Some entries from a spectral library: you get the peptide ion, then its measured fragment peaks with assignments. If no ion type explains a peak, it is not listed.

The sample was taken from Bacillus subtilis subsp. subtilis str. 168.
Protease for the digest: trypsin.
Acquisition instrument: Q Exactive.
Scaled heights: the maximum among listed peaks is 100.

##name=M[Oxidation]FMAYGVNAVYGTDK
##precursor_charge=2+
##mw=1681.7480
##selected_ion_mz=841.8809
# 质荷比, 相对强度 %, 归属
104.053, 8.6, immonium M
120.081, 6.7, immonium F
129.103, 7.9, y1-H2O
130.087, 3.3, y1-NH3
136.076, 9.3, immonium Y
147.113, 8.2, y1
186.089, 5.5, int. NA
221.093, 1.9, int. YG
231.113, 13.6, b2-CH4SO
251.121, 10.9, int. FM-CO
262.140, 10.2, y2
267.117, 77.3, a2
277.098, 2.4, b2-H2O
279.117, 7.3, int. FM
285.155, 5.5, int. VNA
295.111, 89.6, b2
342.178, 6.3, int. GVNA
362.152, 20.0, b3-CH4SO
363.189, 5.8, y3
366.149, 5.6, int. MAY
402.197, 4.7, y4-H2O
408.142, 5.7, b3-H2O
420.209, 31.1, y4
426.152, 100.0, b3
433.191, 9.5, b4-CH4SO
437.168, 5.0, int. YGTD
497.192, 13.1, b4
565.260, 4.5, y5-H2O
583.273, 64.6, y5
596.254, 4.0, b5-CH4SO
682.338, 16.8, y6
753.371, 7.9, y7
867.417, 29.0, y8
966.483, 7.7, y9
1005.499, 6.6, y10-H2O
1023.509, 58.7, y10
1186.575, 53.2, y11
1257.613, 46.8, y12
1388.651, 11.6, y13
//
Estimated probability: 0.99

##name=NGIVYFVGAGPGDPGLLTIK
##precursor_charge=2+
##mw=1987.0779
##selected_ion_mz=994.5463
# 质荷比, 相对强度 %, 归属
120.081, 8.7, immonium F
129.102, 3.0, y1-H2O
136.076, 5.4, immonium Y
144.077, 2.0, a2
147.113, 4.8, y1
155.082, 2.2, int. GP
172.072, 20.3, b2
215.139, 2.9, int. LT
228.135, 2.5, int. VGA
235.144, 3.4, int. VY-CO
257.161, 9.4, a3
260.197, 2.7, y2
263.138, 8.9, int. VY
268.165, 5.2, int. PGL
270.183, 2.9, int. GIV
283.142, 4.0, int. GAGP
285.156, 64.8, b3
311.140, 4.9, int. YF
361.244, 6.5, y3
367.199, 3.8, b4-NH3
375.203, 3.5, int. FVGA
381.250, 4.1, int. PGLL
384.225, 15.6, b4
474.330, 6.2, y4
482.296, 3.9, int. PGLLT
519.294, 2.8, a5
530.261, 4.6, b5-NH3
547.289, 5.1, b5
595.386, 2.2, int. PGLLTI
666.358, 2.2, a6
677.331, 6.9, b6-NH3
694.354, 6.5, b6
723.480, 2.0, y7-H2O
741.488, 100.0, y7
776.404, 6.9, b7-NH3
1010.590, 17.6, y10
1067.608, 28.7, y11
1138.644, 9.5, y12
1195.669, 39.7, y13
1294.744, 14.6, y14
1441.797, 8.3, y15
1604.872, 3.2, y16
//
Estimated probability: 0.99